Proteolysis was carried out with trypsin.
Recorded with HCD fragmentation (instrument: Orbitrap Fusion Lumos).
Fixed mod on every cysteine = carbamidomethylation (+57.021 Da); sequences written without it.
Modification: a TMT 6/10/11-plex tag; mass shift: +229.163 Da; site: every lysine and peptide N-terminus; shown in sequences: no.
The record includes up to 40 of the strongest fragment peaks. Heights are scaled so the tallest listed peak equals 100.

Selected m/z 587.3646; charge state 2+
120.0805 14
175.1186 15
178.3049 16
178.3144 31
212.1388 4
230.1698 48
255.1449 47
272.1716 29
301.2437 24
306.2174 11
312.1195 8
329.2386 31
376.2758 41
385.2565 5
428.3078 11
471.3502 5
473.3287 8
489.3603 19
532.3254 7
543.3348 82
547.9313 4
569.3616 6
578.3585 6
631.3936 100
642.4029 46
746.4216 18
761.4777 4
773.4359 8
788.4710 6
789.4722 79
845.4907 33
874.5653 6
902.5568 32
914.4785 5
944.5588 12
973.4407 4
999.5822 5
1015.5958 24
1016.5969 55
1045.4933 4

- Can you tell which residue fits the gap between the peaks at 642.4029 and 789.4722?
  The gap comes to 147.0693. The residue that fits is phenylalanine (F), residue mass 147.0684.

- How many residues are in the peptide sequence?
  Its length is 8 residues.

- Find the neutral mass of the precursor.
  1172.715 Da, i.e. (m/z − 1.00728) × 2.

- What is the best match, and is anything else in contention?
  VVDVFIPR (prob. 99%)

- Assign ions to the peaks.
  - y1, 175.1186
- y2, 272.1716
- y3, 385.2565
- y4, 532.3254
- y5, 631.3936
- y6, 746.4216
- y7, 845.4907
- b1, 329.2386
- b2, 428.3078
- b3, 543.3348
- b4, 642.4029
- b5, 789.4722
- b6, 902.5568
- y2-NH3, 255.1449
- a1, 301.2437
- a5, 761.4777
- a6, 874.5653
- prec-H2O^2+, 578.3585
- immonium F, 120.0805
- cleaved tag, 230.1698

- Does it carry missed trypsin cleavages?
  None.

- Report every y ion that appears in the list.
  y1, y2, y3, y4, y5, y6 and y7.